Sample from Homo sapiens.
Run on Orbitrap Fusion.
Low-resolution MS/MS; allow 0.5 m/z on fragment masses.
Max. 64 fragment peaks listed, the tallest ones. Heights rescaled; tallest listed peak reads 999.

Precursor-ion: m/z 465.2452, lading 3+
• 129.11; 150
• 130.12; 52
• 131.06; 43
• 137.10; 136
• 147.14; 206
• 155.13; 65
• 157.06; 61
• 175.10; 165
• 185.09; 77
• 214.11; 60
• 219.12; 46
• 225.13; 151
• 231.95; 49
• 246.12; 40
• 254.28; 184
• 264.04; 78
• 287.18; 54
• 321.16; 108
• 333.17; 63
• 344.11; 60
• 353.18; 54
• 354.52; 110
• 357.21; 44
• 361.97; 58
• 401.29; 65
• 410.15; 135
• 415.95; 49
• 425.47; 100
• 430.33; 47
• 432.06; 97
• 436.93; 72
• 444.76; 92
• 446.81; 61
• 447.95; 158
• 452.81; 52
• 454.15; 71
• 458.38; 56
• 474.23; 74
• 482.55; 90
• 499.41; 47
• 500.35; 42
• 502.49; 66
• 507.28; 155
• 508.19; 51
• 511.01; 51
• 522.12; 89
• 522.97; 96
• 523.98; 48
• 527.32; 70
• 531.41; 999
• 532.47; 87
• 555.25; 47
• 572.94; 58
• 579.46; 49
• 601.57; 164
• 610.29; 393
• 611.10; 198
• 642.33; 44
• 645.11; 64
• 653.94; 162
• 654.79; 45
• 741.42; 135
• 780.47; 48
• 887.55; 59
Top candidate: SSGTPGR[Label:13C(6)15N(4)]PHPGAPR[Label:13C(6)15N(4)]
Est. probability: 0.99
Could also be: none
Modifications: a heavy SILAC label on R7 and a heavy SILAC label on R14 | Chemical formula: C45[13C]12H92N14[15N]8O18 | Calculated monoisotopic mass: 1392.7125 Da | Explained intensity: 49% | Species: Homo sapiens | Precursor neutral mass: 1392.714 Da
Peak annotations:
147.14: a2
157.06: b2-H2O
175.10: b2
185.09: y1
214.11: b3-H2O
231.95: b3
254.28: y5++
333.17: b4
353.18: y3
410.15: y4
430.33: b5
507.28: y5
508.19: y5 isotope
531.41: y10++
601.57: y12-H2O++
610.29: y12++
653.94: y13++
741.42: y7
887.55: b9